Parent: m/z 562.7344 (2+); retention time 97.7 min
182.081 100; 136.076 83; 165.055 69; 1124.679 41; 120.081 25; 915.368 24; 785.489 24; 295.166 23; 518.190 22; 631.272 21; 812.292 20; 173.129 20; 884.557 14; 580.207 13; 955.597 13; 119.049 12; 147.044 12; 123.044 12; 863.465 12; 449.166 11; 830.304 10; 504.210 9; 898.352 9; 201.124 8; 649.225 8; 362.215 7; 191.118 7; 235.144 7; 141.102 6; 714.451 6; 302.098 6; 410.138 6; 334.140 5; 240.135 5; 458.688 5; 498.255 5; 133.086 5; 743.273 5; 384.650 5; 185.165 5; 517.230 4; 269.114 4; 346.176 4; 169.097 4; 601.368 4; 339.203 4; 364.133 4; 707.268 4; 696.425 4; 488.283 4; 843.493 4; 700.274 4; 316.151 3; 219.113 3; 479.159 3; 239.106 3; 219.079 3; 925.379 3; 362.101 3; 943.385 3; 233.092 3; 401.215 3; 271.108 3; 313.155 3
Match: FADDMYSLY
Confidence: 99%
Mods: none
Precursor error: +0.9 ppm
Matched intensity: 42%
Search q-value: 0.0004
Species: Homo sapiens
Precursor neutral mass: 1123.454 Da
Peak labels: y1 at 182.08 | imm. Y at 136.08 | imm. F at 120.08 | y2 at 295.17 | b7-H2O at 812.29 | b5 at 580.21 | b4 at 449.17 | b7 at 830.30 | a2 at 191.12 | ADD internal at 302.10 | DMY internal at 410.14 | b3 at 334.14 | b6 at 743.27 | b2 at 219.11 | b8-H2O at 925.38 | DDM internal at 362.10 | b8 at 943.39
Likely co-fragmented peptide: APAVALLREAL (2+, m/z 562.35): b2 at 169.10 | b3 at 240.14 | b4 at 339.20 | y4 at 488.28 | y5 at 601.37 | y6 at 714.45 | y7 at 785.49 | y8 at 884.56 | y9 at 955.60

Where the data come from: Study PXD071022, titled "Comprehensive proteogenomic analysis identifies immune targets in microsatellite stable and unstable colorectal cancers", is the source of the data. Origin (species): Homo sapiens. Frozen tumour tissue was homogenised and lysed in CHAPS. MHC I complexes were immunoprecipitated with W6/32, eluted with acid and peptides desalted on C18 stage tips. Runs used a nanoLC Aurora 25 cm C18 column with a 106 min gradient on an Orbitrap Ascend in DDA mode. Recorded for this sample: material: primary tumor tissue (colon); clinical group: colorectal adenocarcinoma; extract: HLA class I peptides (W6/32 immunoprecipitation). The peptides under study were measured in the absence of a protease digestion step. Recorded on Orbitrap Ascend.